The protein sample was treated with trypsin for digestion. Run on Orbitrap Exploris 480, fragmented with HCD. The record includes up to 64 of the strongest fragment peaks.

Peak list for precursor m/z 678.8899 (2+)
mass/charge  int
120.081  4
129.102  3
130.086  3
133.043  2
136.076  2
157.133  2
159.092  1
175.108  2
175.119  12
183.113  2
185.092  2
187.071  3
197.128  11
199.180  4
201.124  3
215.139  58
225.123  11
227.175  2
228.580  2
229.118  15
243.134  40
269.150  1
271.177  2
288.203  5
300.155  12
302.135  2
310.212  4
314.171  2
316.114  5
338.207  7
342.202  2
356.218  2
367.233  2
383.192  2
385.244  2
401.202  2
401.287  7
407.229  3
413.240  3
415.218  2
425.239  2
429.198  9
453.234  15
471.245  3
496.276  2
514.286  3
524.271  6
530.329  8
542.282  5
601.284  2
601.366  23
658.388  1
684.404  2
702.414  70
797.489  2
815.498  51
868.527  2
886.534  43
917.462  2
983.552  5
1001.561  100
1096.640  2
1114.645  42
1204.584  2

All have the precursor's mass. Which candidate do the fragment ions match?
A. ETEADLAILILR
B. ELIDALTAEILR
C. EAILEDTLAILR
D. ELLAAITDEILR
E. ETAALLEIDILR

B, peptide ELIDALTAEILR.

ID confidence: 99%
Fragment annotation:
- y1, 175.119
- int DA, 187.071
- int LI-28, 199.180
- int ID-28, 201.124
- a2, 215.139
- b2-18, 225.123
- int LI, 227.175
- int ID, 229.118
- b2, 243.134
- y2-17, 271.177
- y2, 288.203
- int IDA, 300.155
- int TAE, 302.135
- int AEI, 314.171
- b3-18, 338.207
- int LID, 342.202
- b3, 356.218
- int DALT, 401.202
- y3, 401.287
- int LIDA, 413.240
- int LTAE, 415.218
- b4-18, 453.234
- b4, 471.245
- a5, 514.286
- b5-18, 524.271
- y4, 530.329
- b5, 542.282
- y5, 601.366
- y6-18, 684.404
- y6, 702.414
- y7-18, 797.489
- y7, 815.498
- y8-18, 868.527
- y8, 886.534
- y9-18, 983.552
- y9, 1001.561
- y10-18, 1096.640
- y10, 1114.645